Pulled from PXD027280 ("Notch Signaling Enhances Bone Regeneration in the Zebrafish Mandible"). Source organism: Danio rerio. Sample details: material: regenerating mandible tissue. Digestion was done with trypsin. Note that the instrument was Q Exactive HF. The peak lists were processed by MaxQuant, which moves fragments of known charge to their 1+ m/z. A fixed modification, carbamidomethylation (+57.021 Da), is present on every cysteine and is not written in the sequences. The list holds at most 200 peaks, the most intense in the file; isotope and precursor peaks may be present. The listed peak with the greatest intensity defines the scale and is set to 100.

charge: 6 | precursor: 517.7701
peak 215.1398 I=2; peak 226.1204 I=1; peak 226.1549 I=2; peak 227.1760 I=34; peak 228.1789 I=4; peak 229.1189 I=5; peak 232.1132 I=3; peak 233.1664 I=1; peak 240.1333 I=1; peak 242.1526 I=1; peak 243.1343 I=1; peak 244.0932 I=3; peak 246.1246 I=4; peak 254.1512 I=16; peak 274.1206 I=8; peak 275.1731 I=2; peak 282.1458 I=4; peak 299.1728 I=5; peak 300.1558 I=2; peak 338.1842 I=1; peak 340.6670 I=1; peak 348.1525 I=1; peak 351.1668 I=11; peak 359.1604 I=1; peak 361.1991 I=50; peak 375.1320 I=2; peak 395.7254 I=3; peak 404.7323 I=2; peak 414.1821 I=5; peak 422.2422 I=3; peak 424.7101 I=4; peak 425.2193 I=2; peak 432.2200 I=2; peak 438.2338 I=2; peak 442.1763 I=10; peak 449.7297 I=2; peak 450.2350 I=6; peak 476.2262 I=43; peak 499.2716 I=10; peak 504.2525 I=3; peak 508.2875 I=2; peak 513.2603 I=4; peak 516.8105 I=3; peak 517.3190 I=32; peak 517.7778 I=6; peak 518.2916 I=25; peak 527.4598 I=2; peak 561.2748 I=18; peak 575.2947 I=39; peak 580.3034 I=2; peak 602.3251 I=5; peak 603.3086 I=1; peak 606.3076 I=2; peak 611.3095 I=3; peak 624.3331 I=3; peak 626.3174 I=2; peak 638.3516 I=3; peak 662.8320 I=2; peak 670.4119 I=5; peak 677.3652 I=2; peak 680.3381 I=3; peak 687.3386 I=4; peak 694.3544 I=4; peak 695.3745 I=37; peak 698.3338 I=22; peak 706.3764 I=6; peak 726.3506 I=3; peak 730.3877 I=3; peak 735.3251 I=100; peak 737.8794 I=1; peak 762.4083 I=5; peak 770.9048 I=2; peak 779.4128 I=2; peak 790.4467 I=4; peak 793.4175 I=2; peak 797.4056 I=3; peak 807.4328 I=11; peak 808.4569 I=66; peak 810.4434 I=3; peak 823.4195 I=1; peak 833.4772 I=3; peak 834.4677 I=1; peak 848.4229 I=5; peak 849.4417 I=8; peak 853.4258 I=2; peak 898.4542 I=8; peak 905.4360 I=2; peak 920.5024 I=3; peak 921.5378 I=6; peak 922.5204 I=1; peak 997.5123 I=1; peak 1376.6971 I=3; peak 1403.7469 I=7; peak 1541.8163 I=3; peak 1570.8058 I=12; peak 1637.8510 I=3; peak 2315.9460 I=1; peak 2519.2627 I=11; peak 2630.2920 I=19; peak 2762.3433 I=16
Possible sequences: {"ILLDQGQEHTVETPHGVLHVTVHGSGNAR": "99%"}
Modifications: none
Error: -1.1 ppm
Matched intensity: 22%
Cleavages seen: 14 of 28
Taxon: Danio rerio
Measured neutral mass: 3100.577 Da
Annotated peaks: b2+ (227.1760) | b2+ 13C (228.1789) | y9+++ (300.1558) | int HTV (338.1842) | y7-H2O++ (340.6670) | y9++ (449.7297) | y10++ (499.2716) | y5+ (504.2525) | y6+ (561.2748) | y17+++ (580.3034) | y12++ (624.3331) | y7+ (698.3338) | y15-NH3++ (762.4083) | y15++ (770.9048) | y8+ (797.4056) | y16-H2O++ (810.4434) | y9+ (898.4542) | y10+ (997.5123) | y14+ (1403.7469) | y16+ (1637.8510) | y24+ (2519.2627) | y25-NH3+ (2630.2920) | y26+ (2762.3433)